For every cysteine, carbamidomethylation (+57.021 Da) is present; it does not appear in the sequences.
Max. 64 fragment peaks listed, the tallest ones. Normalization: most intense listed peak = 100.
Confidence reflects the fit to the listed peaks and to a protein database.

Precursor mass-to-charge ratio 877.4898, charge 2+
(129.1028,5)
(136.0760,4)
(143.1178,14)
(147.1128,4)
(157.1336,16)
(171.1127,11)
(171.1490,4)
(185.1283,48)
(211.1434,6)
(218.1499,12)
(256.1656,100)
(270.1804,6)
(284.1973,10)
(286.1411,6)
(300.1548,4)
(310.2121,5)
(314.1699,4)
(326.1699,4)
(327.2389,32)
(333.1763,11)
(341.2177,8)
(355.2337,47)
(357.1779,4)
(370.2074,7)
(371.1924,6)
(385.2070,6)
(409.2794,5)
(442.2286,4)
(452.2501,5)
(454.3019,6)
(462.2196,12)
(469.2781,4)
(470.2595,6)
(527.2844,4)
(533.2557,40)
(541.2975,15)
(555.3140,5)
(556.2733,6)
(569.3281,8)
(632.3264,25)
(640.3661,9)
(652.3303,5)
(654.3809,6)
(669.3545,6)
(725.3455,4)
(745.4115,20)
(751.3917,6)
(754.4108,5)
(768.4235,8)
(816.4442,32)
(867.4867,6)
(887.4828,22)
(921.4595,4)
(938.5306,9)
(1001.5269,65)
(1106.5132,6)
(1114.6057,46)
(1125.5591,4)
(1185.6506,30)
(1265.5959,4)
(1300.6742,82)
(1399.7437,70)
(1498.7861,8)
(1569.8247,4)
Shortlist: {"ALAVVDALNAALVAEDAK": "99%"}
Formula: C77H132N20O26; Calculated monoisotopic mass: 1752.9622 Da; Precursor mass error: +1.6 ppm; Intensity explained: 83%; Bond coverage: 16 of 17; Protein's organism: Sordaria macrospora; Precursor neutral mass: 1752.965 Da; Stretches of unproven order: A1-L2
Ion assignments:
ion	m/z
y1+	147.1128
y2+	218.1499
y3+	333.1763
y4+	462.2196
y5+	533.2557
y6+	632.3264
y7+	745.4115
y8+	816.4442
y9+	887.4828
y10+	1001.5269
y11+	1114.6057
y12+	1185.6506
y13+	1300.6742
y14+	1399.7437
b2+	185.1283
b3+	256.1656
b4+	355.2337
b5+	454.3019
b6+	569.3281
b7+	640.3661
b9+	867.4867
b10+	938.5306
y1-H2O+	129.1028
a2+	157.1336
a4+	327.2389
AV-CO internal	143.1178
AV internal	171.1127
AVV internal	270.1804
LAV internal	284.1973
VDA internal	286.1411
DAL internal	300.1548
VVD internal	314.1699
ALNA internal	370.2074
AVVD internal	385.2070

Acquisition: The sample analysed here came from Sordaria macrospora. Recorded for this sample: strain: R19027 (wild type); genotype: wild type; genome: PRJNA391581; material: mycelium; time: 7 days; medium: BMM liquid medium; method: trypsin digestion, pH 8. Proteins were proteolysed with trypsin.